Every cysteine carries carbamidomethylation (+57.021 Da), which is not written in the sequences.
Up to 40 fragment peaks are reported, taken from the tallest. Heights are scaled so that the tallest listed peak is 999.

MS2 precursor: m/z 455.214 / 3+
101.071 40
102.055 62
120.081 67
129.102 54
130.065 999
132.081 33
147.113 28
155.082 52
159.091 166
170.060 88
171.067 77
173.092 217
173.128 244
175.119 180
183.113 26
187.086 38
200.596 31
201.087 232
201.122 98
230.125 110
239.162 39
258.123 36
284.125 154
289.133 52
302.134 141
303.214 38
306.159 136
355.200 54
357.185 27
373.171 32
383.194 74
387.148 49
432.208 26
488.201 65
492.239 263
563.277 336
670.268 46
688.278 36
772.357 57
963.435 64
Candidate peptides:
#1 AETVGDDIAWMR [0.99]
Chemical formula: C58H90N16O20S; Calculated monoisotopic mass: 1362.6238 Da; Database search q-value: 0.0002; Source protein: Phosphoenolpyruvate carboxykinase [GTP] (pckG, Q0RCJ7); Protein positions: 291-302; Species: Frankia alni; Observed mass: 1362.620 Da
Peaks accounted for: E immonium at 102.055, W immonium at 159.091, a2 at 173.092, internal-TV-CO at 173.128, y1 at 175.119, internal-TV-H2O at 183.113, b2 at 201.087, internal-TV at 201.122, internal-AW at 258.123, b3-H2O at 284.125, y2-NH3 at 289.133, b3 at 302.134, y2 at 306.159, internal-TVGD at 373.171, b4-H2O at 383.194, internal-VGDD at 387.148, y3 at 492.239, y4 at 563.277, b7-H2O at 670.268, b7 at 688.278, y8 at 963.435

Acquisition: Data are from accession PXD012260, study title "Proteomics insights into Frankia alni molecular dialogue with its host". Taxonomy: Frankia alni ACN14a. The enzyme used for digestion was trypsin. The experiment used Q Exactive as its mass spectrometer.